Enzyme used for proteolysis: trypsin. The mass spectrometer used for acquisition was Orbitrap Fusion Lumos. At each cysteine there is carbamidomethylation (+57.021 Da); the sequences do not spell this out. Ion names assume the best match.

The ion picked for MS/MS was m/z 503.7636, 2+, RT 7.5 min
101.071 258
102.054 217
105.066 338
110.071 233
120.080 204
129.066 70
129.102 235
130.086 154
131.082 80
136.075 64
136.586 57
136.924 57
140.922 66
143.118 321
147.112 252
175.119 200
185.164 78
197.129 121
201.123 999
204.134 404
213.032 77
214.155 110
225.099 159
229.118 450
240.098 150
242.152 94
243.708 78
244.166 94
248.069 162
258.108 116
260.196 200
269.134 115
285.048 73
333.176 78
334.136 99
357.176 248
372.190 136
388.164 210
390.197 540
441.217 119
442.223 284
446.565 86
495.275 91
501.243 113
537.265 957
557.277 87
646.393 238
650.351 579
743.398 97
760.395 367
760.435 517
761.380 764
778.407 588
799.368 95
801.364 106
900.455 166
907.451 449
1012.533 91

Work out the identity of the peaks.
y(1) at 147.112; y(2) at 204.134; y(3) at 333.176; y(4) at 390.197; y(5) at 537.265; y(5)++ at 269.134; y(6) at 650.351; y(7) at 778.407; y(8) at 907.451; b(2) at 229.118; b(3) at 357.176; y(1)-H2O at 129.102; y(1)-NH3 at 130.086; y(4)-H2O at 372.190; y(7)-H2O at 760.395; y(7)-NH3 at 761.380; a(2) at 201.123; int. QL-CO at 214.155; int. EQ-H2O at 240.098; int. QL at 242.152; int. EQ at 258.108; imm. Q at 101.071; imm. E at 102.054; imm. F at 120.080

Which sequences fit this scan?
{"VEQLFGEGK": "99%"}

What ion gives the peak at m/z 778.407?
For m/z 778.407, the assignment is y(7): the last 7 residues (QLFGEGK), charge 1+.

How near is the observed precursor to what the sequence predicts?
Against the calculated m/z of 503.7638, the error is -0.5 ppm.

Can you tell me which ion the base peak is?
The ion a(2) gives the peak at m/z 201.123; it corresponds to the first 2 residues (VE), charge 1+, minus CO.